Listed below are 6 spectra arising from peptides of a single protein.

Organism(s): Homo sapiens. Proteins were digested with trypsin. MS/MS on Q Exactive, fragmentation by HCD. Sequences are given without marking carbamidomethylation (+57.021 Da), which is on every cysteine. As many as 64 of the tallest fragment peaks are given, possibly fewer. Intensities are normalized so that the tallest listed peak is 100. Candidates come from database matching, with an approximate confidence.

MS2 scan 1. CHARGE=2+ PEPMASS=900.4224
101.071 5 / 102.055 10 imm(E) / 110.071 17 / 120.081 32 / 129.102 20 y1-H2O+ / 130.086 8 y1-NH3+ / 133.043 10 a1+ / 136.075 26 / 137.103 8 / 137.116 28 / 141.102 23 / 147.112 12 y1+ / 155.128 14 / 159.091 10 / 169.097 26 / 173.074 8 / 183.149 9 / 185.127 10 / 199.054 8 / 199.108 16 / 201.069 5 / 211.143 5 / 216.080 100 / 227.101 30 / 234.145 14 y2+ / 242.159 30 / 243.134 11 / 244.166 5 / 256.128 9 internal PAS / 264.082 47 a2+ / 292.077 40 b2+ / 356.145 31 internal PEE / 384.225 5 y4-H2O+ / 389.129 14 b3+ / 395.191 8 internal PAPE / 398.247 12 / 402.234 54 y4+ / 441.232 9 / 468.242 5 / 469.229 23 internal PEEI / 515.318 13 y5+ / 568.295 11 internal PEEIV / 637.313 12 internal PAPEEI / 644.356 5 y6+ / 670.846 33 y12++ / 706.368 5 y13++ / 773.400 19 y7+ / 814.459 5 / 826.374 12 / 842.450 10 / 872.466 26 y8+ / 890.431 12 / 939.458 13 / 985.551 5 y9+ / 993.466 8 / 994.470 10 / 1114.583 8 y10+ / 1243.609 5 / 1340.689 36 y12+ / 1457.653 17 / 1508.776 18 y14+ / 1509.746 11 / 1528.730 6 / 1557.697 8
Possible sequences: {"CMPAPEEIVEELPASK": 0.90}

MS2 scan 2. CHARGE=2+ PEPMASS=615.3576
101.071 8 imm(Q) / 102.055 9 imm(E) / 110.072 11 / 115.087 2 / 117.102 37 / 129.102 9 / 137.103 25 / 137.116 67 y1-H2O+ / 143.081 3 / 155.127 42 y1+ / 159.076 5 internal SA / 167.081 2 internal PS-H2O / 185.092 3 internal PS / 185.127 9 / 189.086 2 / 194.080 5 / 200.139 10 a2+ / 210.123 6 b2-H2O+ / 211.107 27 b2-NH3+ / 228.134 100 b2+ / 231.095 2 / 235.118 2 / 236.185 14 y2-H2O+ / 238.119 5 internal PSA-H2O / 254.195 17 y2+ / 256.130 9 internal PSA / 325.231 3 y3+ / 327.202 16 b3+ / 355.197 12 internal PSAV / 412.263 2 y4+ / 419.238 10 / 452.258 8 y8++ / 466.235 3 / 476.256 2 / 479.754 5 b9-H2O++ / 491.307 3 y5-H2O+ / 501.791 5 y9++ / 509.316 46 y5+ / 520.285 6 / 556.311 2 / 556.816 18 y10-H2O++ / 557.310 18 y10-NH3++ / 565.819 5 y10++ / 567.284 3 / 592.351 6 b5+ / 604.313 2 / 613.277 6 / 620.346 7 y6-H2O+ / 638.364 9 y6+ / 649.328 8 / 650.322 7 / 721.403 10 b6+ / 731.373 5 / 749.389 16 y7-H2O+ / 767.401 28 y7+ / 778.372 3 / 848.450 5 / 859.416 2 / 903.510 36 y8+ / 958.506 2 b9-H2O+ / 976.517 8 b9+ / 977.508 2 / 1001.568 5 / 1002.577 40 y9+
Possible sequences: {"VQVK[Label:13C(6)15N(2)]EEPSAVK[Label:13C(6)15N(2)]": 0.99}

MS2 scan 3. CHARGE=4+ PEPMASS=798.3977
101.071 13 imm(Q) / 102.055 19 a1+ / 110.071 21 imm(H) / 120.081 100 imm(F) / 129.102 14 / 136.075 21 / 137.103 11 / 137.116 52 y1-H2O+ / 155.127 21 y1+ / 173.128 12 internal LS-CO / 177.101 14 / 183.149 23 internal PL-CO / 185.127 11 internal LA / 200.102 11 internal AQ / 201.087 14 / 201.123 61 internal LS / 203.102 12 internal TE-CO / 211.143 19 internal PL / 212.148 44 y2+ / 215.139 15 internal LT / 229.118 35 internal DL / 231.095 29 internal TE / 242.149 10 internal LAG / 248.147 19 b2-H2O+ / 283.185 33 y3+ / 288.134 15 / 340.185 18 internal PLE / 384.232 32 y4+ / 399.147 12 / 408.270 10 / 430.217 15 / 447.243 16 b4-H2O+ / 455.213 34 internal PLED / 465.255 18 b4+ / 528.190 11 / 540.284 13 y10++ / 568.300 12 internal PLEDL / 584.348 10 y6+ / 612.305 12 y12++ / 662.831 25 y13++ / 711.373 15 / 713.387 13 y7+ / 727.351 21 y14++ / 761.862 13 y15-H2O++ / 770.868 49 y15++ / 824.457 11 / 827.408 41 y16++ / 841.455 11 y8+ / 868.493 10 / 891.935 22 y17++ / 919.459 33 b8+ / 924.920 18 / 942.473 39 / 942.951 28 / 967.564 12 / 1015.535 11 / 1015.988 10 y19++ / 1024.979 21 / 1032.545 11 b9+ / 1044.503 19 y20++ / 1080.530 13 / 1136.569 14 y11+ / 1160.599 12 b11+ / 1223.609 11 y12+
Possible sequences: {"EK[Label:13C(6)15N(2)]AQPLEDLAGFTELSETSGHTQESLTAGK[Label:13C(6)15N(2)]": 0.99}

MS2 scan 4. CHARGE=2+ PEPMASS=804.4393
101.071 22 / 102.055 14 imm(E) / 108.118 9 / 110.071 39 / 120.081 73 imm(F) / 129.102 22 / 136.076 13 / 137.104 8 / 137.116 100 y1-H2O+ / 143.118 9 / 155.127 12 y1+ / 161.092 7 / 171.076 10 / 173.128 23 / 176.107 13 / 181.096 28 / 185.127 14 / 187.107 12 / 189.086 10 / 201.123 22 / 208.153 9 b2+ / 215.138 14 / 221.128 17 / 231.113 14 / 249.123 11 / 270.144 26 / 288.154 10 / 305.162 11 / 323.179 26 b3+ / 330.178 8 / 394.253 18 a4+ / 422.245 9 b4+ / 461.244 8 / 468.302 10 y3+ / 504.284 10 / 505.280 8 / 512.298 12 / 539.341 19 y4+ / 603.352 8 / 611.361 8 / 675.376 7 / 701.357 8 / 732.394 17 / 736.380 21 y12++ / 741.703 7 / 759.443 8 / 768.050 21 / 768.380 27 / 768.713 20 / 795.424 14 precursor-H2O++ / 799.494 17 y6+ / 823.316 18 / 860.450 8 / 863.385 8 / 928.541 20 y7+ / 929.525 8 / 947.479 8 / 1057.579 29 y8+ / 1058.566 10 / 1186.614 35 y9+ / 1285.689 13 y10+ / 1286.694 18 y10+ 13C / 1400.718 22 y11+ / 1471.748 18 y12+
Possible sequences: {"K[Label:13C(6)15N(2)]ADVEEEFLAFR[Label:13C(6)15N(4)]K[Label:13C(6)15N(2)]": 0.99}

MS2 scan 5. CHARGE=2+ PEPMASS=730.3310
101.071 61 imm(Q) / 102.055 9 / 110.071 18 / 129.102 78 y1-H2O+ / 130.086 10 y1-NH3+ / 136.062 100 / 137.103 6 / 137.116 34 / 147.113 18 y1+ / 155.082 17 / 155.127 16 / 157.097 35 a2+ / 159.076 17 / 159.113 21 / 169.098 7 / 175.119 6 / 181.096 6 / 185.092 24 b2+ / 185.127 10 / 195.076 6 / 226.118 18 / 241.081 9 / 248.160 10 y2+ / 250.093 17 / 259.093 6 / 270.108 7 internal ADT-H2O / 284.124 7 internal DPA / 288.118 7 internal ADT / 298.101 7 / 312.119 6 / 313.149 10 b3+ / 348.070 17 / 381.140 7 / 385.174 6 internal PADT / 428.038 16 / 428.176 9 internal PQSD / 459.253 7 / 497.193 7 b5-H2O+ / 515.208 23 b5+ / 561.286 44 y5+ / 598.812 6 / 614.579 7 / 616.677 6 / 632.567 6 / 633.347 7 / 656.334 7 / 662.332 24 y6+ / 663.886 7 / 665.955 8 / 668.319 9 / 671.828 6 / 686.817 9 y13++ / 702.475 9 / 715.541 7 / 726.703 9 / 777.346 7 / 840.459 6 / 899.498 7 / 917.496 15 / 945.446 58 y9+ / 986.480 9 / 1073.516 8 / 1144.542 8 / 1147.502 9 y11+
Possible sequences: {"SPQSDPADTPTN[Deamidated]TK": 0.90}

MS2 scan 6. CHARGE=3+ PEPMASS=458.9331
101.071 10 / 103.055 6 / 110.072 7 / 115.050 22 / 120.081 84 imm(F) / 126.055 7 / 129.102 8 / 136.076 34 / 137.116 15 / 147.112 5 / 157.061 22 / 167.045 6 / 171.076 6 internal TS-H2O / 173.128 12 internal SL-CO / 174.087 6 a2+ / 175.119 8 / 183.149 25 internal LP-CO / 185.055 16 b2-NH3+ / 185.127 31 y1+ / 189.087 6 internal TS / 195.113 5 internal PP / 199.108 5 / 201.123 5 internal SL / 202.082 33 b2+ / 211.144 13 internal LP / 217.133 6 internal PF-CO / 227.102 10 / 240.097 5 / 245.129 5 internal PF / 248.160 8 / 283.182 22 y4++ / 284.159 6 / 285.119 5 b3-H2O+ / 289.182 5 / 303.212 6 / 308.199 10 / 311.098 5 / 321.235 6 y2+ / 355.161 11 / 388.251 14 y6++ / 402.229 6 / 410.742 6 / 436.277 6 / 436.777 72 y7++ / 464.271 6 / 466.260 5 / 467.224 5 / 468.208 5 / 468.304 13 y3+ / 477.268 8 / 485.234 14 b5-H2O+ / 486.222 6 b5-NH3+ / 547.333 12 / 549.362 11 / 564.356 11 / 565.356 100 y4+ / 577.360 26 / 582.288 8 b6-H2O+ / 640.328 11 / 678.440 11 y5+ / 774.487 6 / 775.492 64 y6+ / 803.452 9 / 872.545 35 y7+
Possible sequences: {"SNTSLPPLPFK[Label:13C(6)15N(2)]R[Label:13C(6)15N(4)]": 0.99}

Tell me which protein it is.
Proliferation marker protein Ki-67 (MKI67, P46013).